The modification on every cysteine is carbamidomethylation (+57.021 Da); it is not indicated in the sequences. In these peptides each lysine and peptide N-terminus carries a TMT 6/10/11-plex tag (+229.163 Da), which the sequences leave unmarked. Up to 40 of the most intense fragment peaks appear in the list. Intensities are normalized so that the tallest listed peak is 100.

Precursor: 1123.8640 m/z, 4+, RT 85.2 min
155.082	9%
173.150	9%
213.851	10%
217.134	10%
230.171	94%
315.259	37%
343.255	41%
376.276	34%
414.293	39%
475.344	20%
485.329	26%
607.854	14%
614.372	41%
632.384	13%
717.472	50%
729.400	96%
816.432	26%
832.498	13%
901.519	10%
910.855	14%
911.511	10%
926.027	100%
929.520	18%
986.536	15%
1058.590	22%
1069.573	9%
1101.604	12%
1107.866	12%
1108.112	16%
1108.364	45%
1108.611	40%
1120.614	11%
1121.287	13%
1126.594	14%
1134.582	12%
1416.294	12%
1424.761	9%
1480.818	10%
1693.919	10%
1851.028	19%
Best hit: IAAEN(deam)SIGM(ox)GPFVETPNALVIRDPITVPERPEDLEVK
Estimated probability: 0.50
Other possibilities: IAAEN(deam)SIGMGP(ox)FVETPNALVIRDPITVPERPEDLEVK (prob. 0.15); IAAEN(deam)SIGMGPFVETP(ox)NALVIRDPITVPERPEDLEVK (prob. 0.15)
Positional isomers that this scan does not fully resolve.
Organism: Mus musculus
Assignments, taking the likeliest candidate: 155.082 -> internal-GP | 230.171 -> tag ion | 315.259 -> a1 | 343.255 -> b1 | 376.276 -> y1 | 414.293 -> b2 | 475.344 -> y2 | 485.329 -> b3 | 607.854 -> y8²⁺ | 614.372 -> b4 | 717.472 -> y4 | 729.400 -> b5 | 816.432 -> b6 | 832.498 -> y5 | 901.519 -> a7 | 911.511 -> b7-H2O | 926.027 -> y14²⁺ | 929.520 -> b7 | 986.536 -> b8 | 1058.590 -> y7 | 1069.573 -> b9-CH4SO | 1101.604 -> y27³⁺ | 1107.866 -> precursor-CH4SO⁴⁺ | 1108.112 -> precursor-CH4SO⁴⁺ M+1 | 1108.364 -> precursor-CH4SO⁴⁺ M+2 | 1108.611 -> precursor-CH4SO⁴⁺ M+3 | 1120.614 -> y28³⁺ | 1126.594 -> b10-CH4SO | 1851.028 -> y14

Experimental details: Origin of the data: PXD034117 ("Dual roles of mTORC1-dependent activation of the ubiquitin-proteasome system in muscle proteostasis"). The sample was taken from Mus musculus. Experimental condition: material: skeletal muscle. Cleaved with trypsin. Measurements were performed with Q Exactive HF as the instrument.